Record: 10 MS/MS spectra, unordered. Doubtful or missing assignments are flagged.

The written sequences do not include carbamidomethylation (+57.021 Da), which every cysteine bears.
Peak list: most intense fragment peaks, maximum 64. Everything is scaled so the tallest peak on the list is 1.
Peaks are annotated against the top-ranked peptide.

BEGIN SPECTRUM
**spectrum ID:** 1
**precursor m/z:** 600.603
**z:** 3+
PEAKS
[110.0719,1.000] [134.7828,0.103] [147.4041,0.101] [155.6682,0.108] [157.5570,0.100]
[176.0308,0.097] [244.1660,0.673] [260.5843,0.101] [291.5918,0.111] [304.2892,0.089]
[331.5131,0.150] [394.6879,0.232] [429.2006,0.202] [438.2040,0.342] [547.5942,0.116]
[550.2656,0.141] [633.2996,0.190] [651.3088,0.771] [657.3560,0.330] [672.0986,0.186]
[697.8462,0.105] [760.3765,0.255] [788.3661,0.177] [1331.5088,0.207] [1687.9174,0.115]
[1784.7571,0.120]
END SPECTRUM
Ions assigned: 110.0719 = immonium H; 244.1660 = y(2); 394.6879 = b(6) 2+; 429.2006 = b(7)-H2O 2+; 438.2040 = b(7) 2+; 550.2656 = b(4); 633.2996 = b(5)-H2O; 651.3088 = b(5); 657.3560 = y(6); 760.3765 = a(6); 788.3661 = b(6)
Possible identities: {"RYETTHSTS[Phospho]PSQTPK": "65%", "RYETTHS[Phospho]TSPSQTPK": "15%", "RYETTHST[Phospho]SPSQTPK": "5%"}
Measured neutral mass: 1798.787 Da

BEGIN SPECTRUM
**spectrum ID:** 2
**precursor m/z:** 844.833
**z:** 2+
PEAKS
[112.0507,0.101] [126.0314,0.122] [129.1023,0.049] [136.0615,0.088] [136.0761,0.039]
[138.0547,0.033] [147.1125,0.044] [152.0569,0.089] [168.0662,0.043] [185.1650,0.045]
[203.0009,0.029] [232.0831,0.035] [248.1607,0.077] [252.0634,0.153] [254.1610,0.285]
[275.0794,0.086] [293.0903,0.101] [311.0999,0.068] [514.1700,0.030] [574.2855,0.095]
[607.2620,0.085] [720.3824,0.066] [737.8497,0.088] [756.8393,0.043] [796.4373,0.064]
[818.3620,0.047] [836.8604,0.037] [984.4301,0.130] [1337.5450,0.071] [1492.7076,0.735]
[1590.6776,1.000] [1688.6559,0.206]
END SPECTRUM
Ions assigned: 129.1023 = y(1)-H2O; 136.0761 = immonium Y; 147.1125 = y(1); 248.1607 = y(2); 254.1610 = b(2); 574.2855 = y(4); 607.2620 = b(5); 818.3620 = y(6); 984.4301 = y(8)-H3PO4; 1337.5450 = y(11)-H3PO4; 1688.6559 = prec
Possible identities: {"RPSS[Phospho]VPS[Phospho]EDYYTK": "50%", "RPS[Phospho]SVPS[Phospho]EDYYTK": "50%"}
Measured neutral mass: 1687.651 Da

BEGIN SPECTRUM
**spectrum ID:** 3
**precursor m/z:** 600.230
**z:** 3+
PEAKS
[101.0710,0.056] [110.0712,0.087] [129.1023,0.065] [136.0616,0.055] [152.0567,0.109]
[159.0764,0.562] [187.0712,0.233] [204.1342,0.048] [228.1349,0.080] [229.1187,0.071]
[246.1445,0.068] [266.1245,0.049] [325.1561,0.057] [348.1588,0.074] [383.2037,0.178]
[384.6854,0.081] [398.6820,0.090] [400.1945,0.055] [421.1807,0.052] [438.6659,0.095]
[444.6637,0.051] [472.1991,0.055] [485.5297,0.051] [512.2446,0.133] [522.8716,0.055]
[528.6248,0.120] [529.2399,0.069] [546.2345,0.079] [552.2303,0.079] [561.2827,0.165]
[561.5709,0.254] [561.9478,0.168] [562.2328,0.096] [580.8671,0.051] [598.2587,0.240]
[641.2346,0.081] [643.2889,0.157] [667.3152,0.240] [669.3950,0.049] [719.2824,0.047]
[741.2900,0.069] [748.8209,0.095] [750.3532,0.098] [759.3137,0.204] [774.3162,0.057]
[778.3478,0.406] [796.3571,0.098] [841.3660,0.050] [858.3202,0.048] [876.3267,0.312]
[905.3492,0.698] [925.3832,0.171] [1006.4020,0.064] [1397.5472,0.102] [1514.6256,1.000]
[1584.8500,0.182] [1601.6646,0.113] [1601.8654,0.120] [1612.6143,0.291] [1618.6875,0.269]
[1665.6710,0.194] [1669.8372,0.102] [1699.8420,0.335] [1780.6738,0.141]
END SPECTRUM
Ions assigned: 101.0710 = immonium Q; 110.0712 = immonium H; 159.0764 = a(2); 187.0712 = b(2); 228.1349 = y(2)-H2O; 229.1187 = y(2)-NH3; 246.1445 = y(2); 266.1245 = int(HQ); 348.1588 = b(7)-H3PO4 2+; 383.2037 = y(3); 398.6820 = b(8)-H3PO4 2+; 400.1945 = b(4); 438.6659 = b(8)-H2O 2+; 444.6637 = y(7)-NH3 2+; 472.1991 = b(9)-H3PO4 2+; 512.2446 = y(4); 529.2399 = b(5); 552.2303 = y(9) 2+; 598.2587 = b(6)-H3PO4; 643.2889 = y(5); 741.2900 = y(6)-NH3; 796.3571 = b(8)-H3PO4; 876.3267 = b(8)-H2O; 905.3492 = y(7); 1006.4020 = y(8); 1514.6256 = y(13)-H3PO4; 1612.6143 = y(13)
Possible identities: {"DAGRES[Phospho]PTM[Oxidation]DMEHQV": "75%", "DAGRES[Phospho]PTMDM[Oxidation]EHQV": "25%"}
Measured neutral mass: 1797.668 Da

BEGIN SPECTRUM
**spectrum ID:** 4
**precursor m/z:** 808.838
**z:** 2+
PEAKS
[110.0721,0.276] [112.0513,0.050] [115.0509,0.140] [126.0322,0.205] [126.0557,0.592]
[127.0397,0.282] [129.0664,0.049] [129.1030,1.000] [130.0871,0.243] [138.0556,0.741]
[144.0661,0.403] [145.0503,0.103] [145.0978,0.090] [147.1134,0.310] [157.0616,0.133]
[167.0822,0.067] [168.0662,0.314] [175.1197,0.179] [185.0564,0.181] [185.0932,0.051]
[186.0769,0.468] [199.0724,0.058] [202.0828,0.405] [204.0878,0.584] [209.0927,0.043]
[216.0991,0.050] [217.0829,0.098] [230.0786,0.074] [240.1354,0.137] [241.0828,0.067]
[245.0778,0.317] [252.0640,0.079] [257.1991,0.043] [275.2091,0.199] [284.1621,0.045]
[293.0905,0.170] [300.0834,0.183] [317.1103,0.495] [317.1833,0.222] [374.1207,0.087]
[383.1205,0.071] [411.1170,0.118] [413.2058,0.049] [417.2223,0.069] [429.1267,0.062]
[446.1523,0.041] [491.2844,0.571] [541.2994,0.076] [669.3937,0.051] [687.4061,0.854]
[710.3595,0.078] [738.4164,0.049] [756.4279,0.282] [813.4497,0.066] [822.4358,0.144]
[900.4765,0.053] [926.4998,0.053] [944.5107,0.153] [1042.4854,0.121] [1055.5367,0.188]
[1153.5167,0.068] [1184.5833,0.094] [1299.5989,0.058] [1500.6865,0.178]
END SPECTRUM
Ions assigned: 129.1030 = y(1)-H2O; 130.0871 = y(1)-NH3; 147.1134 = y(1); 185.0564 = b(2)-NH3; 202.0828 = b(2); 257.1991 = y(2)-H2O; 275.2091 = y(2); 284.1621 = int(PVS); 300.0834 = b(3)-NH3; 317.1103 = b(3); 374.1207 = int(DEE); 413.2058 = int(PVSE); 429.1267 = b(4)-NH3; 446.1523 = b(4); 491.2844 = y(4); 541.2994 = int(PVSEK); 669.3937 = y(6)-H2O; 687.4061 = y(6); 756.4279 = y(7)-H3PO4; 944.5107 = y(9)-H3PO4; 1042.4854 = y(9); 1153.5167 = y(10)-H2O
Possible identities: {"SNDEESTS[Phospho]PVSEKK": "98%"}
Molecular formula: C61H102N17O32P
Measured neutral mass: 1615.661 Da

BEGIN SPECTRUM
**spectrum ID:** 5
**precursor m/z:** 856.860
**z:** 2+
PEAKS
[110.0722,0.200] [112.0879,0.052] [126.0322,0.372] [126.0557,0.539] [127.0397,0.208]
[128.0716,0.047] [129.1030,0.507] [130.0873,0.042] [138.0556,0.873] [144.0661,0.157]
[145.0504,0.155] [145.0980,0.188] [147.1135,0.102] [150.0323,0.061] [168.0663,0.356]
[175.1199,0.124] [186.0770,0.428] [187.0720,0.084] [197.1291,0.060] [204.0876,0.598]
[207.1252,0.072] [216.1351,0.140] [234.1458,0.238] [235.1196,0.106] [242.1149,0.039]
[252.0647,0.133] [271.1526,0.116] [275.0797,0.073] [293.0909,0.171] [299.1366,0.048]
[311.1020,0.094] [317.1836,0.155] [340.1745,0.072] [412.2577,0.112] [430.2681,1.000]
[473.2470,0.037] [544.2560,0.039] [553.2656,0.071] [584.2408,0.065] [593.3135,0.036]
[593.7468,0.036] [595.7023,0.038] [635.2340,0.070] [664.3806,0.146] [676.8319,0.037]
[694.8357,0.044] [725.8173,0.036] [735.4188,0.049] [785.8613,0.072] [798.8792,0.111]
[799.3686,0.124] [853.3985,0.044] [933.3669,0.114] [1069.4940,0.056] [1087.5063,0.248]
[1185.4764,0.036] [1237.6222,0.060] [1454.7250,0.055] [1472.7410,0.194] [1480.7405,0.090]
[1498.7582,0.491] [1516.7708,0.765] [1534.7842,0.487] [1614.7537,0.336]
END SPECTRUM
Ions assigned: 110.0722 = immonium H; 112.0879 = immonium R-NH3; 129.1030 = y(1)-H2O; 130.0873 = y(1)-NH3; 147.1135 = y(1); 216.1351 = y(2)-H2O; 234.1458 = y(2); 271.1526 = b(2); 340.1745 = b(3)-H3PO4; 412.2577 = y(4)-H2O; 430.2681 = y(4); 635.2340 = b(5)-H3PO4; 664.3806 = y(6); 735.4188 = y(7); 1185.4764 = b(11)-H3PO4
Possible identities: {"RNS[Phospho]NT[Phospho]SGTAPHPVSK": "55%", "RNS[Phospho]NTS[Phospho]GTAPHPVSK": "20%", "RNS[Phospho]NTSGT[Phospho]APHPVSK": "15%"}
Measured neutral mass: 1711.705 Da

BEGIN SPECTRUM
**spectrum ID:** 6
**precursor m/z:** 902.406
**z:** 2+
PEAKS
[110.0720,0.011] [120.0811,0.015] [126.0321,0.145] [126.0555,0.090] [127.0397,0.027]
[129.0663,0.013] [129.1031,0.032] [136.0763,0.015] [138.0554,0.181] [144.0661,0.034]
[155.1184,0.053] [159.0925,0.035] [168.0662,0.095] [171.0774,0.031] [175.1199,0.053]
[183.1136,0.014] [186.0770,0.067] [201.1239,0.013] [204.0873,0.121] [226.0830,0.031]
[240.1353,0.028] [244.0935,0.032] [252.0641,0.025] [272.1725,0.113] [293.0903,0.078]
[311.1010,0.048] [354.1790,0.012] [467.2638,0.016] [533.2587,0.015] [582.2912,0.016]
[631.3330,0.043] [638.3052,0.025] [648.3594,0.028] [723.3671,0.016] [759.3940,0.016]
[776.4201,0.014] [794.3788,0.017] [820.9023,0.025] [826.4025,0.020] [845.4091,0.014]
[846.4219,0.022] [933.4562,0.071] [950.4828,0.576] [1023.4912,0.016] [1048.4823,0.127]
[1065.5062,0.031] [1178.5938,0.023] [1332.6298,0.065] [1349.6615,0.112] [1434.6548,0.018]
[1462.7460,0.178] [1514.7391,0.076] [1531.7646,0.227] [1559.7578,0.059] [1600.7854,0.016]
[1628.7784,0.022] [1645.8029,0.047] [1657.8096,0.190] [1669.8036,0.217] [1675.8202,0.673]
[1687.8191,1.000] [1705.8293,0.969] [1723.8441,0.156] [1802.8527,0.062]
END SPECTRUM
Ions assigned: 136.0763 = immonium Y; 175.1199 = y(1); 244.0935 = b(3)-H3PO4; 272.1725 = y(2); 533.2587 = y(9) 2+; 631.3330 = y(5)-NH3; 638.3052 = y(11)-NH3 2+; 648.3594 = y(5); 723.3671 = y(13)-NH3 2+; 759.3940 = y(6)-NH3; 776.4201 = y(6); 846.4219 = y(7)-NH3; 933.4562 = y(8)-NH3; 950.4828 = y(8); 1048.4823 = y(9)-NH3; 1065.5062 = y(9); 1178.5938 = y(10); 1332.6298 = y(12)-NH3; 1349.6615 = y(12); 1434.6548 = b(14)-H3PO4; 1462.7460 = y(13); 1531.7646 = y(14)-H3PO4
Possible identities: {"SSS[Phospho]IGNIDSSQGYRPR": "50%", "S[Phospho]SSIGNIDSSQGYRPR": "40%", "SS[Phospho]SIGNIDSSQGYRPR": "10%"}
Measured neutral mass: 1802.797 Da

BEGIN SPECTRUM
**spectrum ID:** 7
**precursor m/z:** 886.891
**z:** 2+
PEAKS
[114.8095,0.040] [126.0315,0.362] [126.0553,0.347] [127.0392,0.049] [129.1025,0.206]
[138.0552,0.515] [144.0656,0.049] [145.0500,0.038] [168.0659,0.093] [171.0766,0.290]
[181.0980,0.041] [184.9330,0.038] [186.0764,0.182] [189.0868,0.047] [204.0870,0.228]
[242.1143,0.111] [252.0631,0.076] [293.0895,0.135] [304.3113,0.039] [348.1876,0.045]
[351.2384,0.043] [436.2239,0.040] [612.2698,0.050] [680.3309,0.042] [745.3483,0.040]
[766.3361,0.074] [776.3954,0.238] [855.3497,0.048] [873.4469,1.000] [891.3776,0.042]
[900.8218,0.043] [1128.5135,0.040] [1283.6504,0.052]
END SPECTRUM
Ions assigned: 129.1025 = y(1)-H2O; 171.0766 = b(2)-H2O; 189.0868 = b(2); 242.1143 = b(3)-H2O; 348.1876 = y(3); 776.3954 = y(7); 873.4469 = y(8)
Possible identities: {"STATSSS[Phospho]PTPPPFSSNK": "65%", "STATSS[Phospho]SPTPPPFSSNK": "10%", "STATS[Phospho]SSPTPPPFSSNK": "5%"}
Measured neutral mass: 1771.767 Da

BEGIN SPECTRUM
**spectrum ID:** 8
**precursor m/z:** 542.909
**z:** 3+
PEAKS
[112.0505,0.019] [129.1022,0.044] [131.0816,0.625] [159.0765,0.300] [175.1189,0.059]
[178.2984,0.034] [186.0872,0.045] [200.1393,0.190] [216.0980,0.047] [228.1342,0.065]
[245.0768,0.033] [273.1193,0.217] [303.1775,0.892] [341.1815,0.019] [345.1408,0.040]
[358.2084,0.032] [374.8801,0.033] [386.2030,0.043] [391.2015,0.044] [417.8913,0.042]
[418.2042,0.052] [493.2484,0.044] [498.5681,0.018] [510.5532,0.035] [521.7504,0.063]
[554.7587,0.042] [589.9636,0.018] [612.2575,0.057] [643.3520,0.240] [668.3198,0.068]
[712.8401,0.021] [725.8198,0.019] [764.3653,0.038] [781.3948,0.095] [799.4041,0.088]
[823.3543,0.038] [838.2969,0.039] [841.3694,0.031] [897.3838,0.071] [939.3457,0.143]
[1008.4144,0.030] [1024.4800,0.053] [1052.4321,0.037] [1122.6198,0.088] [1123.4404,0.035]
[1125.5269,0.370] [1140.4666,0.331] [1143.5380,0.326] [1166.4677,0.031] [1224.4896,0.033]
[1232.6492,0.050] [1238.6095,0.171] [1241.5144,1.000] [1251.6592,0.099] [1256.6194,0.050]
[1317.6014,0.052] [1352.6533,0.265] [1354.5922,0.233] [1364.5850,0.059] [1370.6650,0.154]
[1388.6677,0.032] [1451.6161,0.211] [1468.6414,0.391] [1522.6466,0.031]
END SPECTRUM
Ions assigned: 131.0816 = a(2); 159.0765 = b(2); 175.1189 = y(1); 186.0872 = int(AN); 200.1393 = int(NL-CO); 216.0980 = int(TN); 228.1342 = int(NL); 273.1193 = b(3); 303.1775 = y(2); 341.1815 = int(PKD); 345.1408 = int(TNE); 358.2084 = a(4); 386.2030 = b(4); 418.2042 = y(3); 521.7504 = y(9)-H3PO4 2+; 612.2575 = y(10)-H2O 2+; 643.3520 = y(5); 725.8198 = y(12)-H2O 2+; 799.4041 = y(7)-H3PO4; 897.3838 = y(7); 1008.4144 = y(8)-H2O; 1123.4404 = y(9)-NH3; 1140.4666 = y(9); 1143.5380 = y(10)-H3PO4; 1224.4896 = y(10)-NH3; 1241.5144 = y(10); 1256.6194 = y(11)-H3PO4; 1354.5922 = y(11); 1370.6650 = y(12)-H3PO4; 1451.6161 = y(12)-NH3; 1468.6414 = y(12); 1522.6466 = y(13)-NH3
Possible identities: {"SANLTNESS[Phospho]PKDQR": "85%", "SANLTNES[Phospho]SPKDQR": "10%"}
Molecular formula: C61H104N21O29P
Measured neutral mass: 1625.705 Da

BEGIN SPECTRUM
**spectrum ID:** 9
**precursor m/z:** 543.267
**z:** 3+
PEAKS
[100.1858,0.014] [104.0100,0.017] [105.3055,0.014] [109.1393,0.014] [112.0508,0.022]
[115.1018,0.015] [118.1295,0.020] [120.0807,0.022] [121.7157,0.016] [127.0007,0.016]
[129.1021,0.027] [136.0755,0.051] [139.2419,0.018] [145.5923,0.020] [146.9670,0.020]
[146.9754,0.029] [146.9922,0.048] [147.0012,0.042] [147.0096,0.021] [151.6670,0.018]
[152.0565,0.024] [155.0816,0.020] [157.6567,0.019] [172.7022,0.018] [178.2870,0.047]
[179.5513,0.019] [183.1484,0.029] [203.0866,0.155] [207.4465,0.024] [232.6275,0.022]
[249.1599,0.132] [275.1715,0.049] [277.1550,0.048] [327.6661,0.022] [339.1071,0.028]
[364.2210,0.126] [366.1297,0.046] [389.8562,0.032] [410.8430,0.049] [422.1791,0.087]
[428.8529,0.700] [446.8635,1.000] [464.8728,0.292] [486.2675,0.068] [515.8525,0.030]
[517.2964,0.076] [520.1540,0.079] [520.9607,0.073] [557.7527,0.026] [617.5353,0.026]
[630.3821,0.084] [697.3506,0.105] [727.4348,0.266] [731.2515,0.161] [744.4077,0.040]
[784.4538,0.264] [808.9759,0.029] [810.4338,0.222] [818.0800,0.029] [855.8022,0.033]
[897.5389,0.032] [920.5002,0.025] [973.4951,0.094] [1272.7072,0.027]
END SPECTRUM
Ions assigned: 129.1021 = y(1)-H2O; 275.1715 = y(2); 364.2210 = y(6) 2+; 366.1297 = b(6) 2+; 422.1791 = b(4)-H3PO4; 517.2964 = y(4); 520.1540 = b(4); 630.3821 = y(5); 727.4348 = y(6); 731.2515 = b(6); 784.4538 = y(7); 897.5389 = y(8)
Possible identities: {"S[Phospho]HSQPNIGPILEQK": "50%", "SHS[Phospho]QPNIGPILEQK": "50%"}
Measured neutral mass: 1626.779 Da

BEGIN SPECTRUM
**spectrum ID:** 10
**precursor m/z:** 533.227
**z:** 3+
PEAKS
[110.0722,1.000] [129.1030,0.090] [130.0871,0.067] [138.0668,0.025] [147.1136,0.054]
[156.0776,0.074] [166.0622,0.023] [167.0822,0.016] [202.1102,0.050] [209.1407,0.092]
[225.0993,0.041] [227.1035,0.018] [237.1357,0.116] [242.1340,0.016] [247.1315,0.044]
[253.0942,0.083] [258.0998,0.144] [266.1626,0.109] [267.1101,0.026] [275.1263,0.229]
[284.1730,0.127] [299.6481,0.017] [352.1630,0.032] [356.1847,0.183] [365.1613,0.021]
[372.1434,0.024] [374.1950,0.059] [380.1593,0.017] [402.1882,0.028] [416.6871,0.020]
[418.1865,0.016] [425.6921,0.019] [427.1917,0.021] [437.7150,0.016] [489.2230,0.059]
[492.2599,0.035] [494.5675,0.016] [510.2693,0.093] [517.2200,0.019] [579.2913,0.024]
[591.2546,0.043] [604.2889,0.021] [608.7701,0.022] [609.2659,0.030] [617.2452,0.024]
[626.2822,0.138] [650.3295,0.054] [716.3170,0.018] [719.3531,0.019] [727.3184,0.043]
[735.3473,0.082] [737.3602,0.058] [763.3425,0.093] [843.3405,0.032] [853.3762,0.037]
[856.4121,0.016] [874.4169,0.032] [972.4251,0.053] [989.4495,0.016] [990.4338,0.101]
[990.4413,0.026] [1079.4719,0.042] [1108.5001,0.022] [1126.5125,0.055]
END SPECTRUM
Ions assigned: 110.0722 = immonium H; 129.1030 = y(1)-H2O; 130.0871 = y(1)-NH3; 138.0668 = b(2) 2+; 147.1136 = y(1); 209.1407 = int(HV-CO); 225.0993 = int(HS); 227.1035 = int(PE); 237.1357 = int(HV); 247.1315 = a(2); 253.0942 = int(HD); 266.1626 = y(2)-H2O; 267.1101 = int(EH); 275.1263 = b(2); 284.1730 = y(2); 352.1630 = int(VHD); 356.1847 = b(3)-H2O; 374.1950 = b(3); 416.6871 = b(7)-H2O 2+; 425.6921 = b(7) 2+; 437.7150 = y(8)-H3PO4 2+; 489.2230 = int(HVHD); 492.2599 = y(4)-H2O; 510.2693 = y(4); 579.2913 = y(5)-H3PO4; 608.7701 = b(11)-H3PO4 2+; 626.2822 = b(5); 650.3295 = y(6)-H3PO4; 735.3473 = a(6); 737.3602 = y(7)-H3PO4; 763.3425 = b(6); 874.4169 = y(8)-H3PO4; 989.4495 = y(9)-H3PO4; 990.4338 = b(9)-H3PO4; 1126.5125 = y(10)-H3PO4
Possible identities: {"HHVHDHSAS[Phospho]PEHK": "95%"}
Molecular formula: C64H93N24O23P
Measured neutral mass: 1596.659 Da

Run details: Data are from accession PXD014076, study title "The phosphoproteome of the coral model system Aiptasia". Taxon: Exaiptasia diaphana. Enzyme: trypsin. The software merged each recognised isotope cluster into one peak at charge 1.